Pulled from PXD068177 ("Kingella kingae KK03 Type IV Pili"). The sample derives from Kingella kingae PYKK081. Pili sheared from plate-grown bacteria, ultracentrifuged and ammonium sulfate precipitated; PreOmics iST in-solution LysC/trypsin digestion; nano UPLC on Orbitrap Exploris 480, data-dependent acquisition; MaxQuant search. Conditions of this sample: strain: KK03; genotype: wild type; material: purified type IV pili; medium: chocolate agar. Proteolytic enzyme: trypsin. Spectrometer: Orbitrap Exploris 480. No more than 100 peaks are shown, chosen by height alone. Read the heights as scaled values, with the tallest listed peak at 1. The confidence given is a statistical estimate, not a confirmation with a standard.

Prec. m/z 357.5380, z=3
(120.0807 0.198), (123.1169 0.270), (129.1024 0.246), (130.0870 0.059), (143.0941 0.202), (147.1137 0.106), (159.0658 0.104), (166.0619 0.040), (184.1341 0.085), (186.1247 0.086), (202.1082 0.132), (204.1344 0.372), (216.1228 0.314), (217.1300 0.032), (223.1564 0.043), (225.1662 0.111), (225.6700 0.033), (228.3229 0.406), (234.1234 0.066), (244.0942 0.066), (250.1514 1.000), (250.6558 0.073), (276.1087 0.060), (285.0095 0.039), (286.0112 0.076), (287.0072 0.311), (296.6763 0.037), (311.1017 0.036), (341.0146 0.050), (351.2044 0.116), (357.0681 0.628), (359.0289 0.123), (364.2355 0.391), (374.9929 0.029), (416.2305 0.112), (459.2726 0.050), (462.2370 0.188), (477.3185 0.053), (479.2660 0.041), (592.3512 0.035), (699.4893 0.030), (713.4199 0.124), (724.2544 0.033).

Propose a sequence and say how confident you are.
* LHLLDQFGK [0.99]

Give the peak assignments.
147.1137: y1, 204.1344: y2, 351.2044: y3, 479.2660: y4, 364.2355: b3, 477.3185: b4, 592.3512: b5, 296.6763: b5²⁺, 129.1024: y1-H2O, 130.0870: y1-NH3, 186.1247: y2-H2O, 462.2370: y4-NH3, 223.1564: a2, 120.0807: F immonium